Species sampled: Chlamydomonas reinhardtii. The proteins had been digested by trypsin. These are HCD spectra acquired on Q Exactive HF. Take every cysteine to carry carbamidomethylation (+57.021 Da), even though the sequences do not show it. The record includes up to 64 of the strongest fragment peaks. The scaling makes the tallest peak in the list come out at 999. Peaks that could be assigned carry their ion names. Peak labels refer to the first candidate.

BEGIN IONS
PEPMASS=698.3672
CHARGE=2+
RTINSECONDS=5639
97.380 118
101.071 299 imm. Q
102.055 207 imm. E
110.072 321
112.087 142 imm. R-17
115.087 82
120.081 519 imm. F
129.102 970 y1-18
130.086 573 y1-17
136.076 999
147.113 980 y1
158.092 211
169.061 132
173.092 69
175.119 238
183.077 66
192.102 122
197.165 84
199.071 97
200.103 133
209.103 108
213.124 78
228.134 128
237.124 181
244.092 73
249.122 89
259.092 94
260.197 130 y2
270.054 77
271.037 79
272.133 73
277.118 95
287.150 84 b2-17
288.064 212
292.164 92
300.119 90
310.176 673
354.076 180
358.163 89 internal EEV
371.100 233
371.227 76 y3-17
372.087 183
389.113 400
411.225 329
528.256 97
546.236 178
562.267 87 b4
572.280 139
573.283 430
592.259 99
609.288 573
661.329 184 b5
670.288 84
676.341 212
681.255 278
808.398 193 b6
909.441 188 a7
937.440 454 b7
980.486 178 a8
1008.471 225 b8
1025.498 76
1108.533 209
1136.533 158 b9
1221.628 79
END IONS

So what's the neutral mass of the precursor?
Using (m/z − 1.00728) × 2, the mass is 1394.720 Da.

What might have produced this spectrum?
* FREEVFEAQLK, probability 99%

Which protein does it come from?
Dynein beta chain, flagellar outer arm (ODA4, Q39565), residues 4538 to 4548; the same sequence is also encoded elsewhere (other genes: 1).